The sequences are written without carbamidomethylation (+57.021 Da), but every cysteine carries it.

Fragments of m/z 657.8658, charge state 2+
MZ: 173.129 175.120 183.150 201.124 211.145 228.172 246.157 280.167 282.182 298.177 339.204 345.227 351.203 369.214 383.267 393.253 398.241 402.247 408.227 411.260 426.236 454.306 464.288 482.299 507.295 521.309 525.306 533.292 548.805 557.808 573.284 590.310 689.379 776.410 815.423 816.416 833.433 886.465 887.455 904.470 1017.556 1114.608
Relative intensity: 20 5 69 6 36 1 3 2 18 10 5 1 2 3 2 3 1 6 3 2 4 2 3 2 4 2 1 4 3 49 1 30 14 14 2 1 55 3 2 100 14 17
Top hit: SLPIAGSVGMGVAR (0.99)
PTMs: none; Formula: C56H99N17O17S; Calculated mass: 1313.7126 Da; Precursor mass error: +3.4 ppm; Protein: Protein Smaug homolog 2 (SAMD4B, Q5PRF9)
Ion assignments: {"a2": 173.129, "y1": 175.120, "int(LP-CO)": 183.150, "b2": 201.124, "int(LP)": 211.145, "y2": 246.157, "b3-H2O": 280.167, "int(PIA)": 282.182, "b3": 298.177, "int(PIAG)": 339.204, "y3": 345.227, "a4": 383.267, "b4-H2O": 393.253, "y4": 402.247, "b4": 411.260, "int(PIAGS)": 426.236, "a5": 454.306, "b5-H2O": 464.288, "b5": 482.299, "b6-H2O": 521.309, "int(PIAGSV)": 525.306, "y5": 533.292, "y12-H2O 2+": 548.805, "y12 2+": 557.808, "y6-NH3": 573.284, "y6": 590.310, "y7": 689.379, "y8": 776.410, "y9-H2O": 815.423, "y9": 833.433, "y10-H2O": 886.465, "y10": 904.470, "y11": 1017.556, "y12": 1114.608}

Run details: Material from Homo sapiens was analysed. Fragmentation = HCD.